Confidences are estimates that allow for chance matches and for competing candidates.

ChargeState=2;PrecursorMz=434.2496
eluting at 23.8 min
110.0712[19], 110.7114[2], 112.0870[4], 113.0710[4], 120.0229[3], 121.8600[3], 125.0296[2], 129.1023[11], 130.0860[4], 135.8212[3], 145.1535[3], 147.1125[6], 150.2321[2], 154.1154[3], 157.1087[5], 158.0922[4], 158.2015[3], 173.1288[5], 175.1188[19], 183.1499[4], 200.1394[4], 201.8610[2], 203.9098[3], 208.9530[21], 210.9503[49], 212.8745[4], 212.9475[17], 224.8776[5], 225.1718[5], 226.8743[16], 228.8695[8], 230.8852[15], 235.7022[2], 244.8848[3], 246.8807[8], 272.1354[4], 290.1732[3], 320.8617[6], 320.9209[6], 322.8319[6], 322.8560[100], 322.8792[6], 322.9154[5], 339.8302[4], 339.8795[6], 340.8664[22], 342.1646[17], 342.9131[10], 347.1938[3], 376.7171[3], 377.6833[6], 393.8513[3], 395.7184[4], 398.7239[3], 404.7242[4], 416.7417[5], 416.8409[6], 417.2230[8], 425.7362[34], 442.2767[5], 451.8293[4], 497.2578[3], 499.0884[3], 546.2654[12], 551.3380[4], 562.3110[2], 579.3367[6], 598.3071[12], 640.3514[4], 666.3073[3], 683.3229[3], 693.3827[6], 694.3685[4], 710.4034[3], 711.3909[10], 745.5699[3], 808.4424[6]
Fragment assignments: y1 = 175.1188, y4 = 497.2578, y5 = 598.3071, y6 = 711.3909, b4 = 442.2767, b5 = 579.3367, b5++ = 290.1732, b6 = 693.3827, b6++ = 347.1938, y1-H2O = 157.1087, y1-NH3 = 158.0922, y2-NH3 = 272.1354, y6-NH3 = 694.3685, b5-NH3 = 562.3110, a5 = 551.3380, prec-NH3++ = 425.7362, Imm-H = 110.0712, Imm-R-NH3 = 112.0870
Sequences that fit:
  RLTAHNR (high, 99%)
Modifications: none
Chemical formula: C35H62N16O10
Monoisotopic mass: 866.4835 Da
Share of listed intensity explained: 23%
Cleavages seen: 6 of 6
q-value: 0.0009
Protein match: GIY-YIG nuclease family protein (GQ588_12540, A0A857DMV1)
Position in protein: 36-42
Measured neutral mass: 866.485 Da

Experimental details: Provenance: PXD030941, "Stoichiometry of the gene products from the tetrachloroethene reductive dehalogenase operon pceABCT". The material is from Dehalobacter restrictus. Digestion was done with trypsin. Setup: Orbitrap Exploris 480, HCD.